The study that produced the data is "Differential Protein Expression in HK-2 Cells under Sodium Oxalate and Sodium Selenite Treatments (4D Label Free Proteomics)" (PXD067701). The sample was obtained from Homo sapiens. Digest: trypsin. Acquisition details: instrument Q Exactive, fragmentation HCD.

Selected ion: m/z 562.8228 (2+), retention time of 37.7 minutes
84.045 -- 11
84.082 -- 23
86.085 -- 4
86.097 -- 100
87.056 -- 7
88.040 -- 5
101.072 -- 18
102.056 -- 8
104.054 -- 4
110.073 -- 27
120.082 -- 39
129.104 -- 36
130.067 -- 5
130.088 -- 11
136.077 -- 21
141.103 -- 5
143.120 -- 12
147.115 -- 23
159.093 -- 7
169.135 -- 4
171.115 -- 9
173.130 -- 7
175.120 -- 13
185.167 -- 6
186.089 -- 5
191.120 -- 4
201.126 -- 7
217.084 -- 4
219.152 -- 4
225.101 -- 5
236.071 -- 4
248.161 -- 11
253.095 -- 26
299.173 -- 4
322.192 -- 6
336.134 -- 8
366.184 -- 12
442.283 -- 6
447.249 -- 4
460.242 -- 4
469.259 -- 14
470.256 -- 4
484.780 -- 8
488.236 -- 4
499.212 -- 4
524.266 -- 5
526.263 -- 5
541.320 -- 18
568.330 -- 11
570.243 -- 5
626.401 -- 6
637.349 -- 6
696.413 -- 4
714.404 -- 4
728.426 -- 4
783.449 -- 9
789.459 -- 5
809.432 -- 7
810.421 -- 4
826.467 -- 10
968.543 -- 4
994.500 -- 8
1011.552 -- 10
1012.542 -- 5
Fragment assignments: 84.045 [immonium Q-NH3], 86.097 [immonium L/I], 101.072 [immonium Q], 120.082 [immonium F], 143.120 [a2], 171.115 [b2], 175.120 [y1], 299.173 [b3], 322.192 [y2], 469.259 [y3], 568.330 [y4], 809.432 [y6-NH3], 826.467 [y6], 1011.552 [y8]
Best hit: IGQSK[+43.0058]VFFR [0.90]
PTMs: carbamylation on K5; Matched intensity: 39%; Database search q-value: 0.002; Protein: Myosin-9 (MYH9, P35579); Position in protein: 756-764